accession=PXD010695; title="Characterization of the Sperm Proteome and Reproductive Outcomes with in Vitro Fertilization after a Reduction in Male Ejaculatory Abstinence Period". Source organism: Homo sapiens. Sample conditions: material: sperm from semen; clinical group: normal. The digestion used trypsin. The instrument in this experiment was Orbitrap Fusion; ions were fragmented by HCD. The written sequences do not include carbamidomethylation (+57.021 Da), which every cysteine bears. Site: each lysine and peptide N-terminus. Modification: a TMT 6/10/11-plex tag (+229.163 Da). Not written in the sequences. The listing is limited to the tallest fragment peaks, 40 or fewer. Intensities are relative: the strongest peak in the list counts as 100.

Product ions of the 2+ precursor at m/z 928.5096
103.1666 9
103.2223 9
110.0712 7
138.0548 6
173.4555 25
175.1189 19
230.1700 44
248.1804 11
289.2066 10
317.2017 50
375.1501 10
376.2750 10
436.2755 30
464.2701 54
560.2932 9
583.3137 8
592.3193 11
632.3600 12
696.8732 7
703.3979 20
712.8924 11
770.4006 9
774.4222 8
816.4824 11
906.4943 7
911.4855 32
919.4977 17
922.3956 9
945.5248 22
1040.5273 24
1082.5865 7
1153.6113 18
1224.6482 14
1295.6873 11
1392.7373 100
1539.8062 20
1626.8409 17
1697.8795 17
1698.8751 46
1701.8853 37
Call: SFPAAIEHTIQWAR
Probability: 99%
Calculated monoisotopic mass: 1854.9944 Da
Precursor error: +5.5 ppm
Bonds covered: 12 of 13
From protein: Ubiquitin-like modifier-activating enzyme 6 (UBA6, A0AVT1)
Measured neutral mass: 1855.005 Da
Assignments: H immonium = 110.07 | y1 = 175.12 | whole tag = 230.17 | a1 = 289.21 | b1 = 317.20 | a2 = 436.28 | b2 = 464.27 | y4 = 560.29 | b9-18^2 = 583.31 | b9^2 = 592.32 | b4 = 632.36 | y12^2 = 696.87 | b5 = 703.40 | b11^2 = 712.89 | y13^2 = 770.40 | y6 = 774.42 | b6 = 816.48 | y7 = 911.49 | p-18^2 = 919.50 | b7 = 945.52 | y8 = 1040.53 | b8 = 1082.59 | y9 = 1153.61 | y10 = 1224.65 | y11 = 1295.69 | y12 = 1392.74 | y13 = 1539.81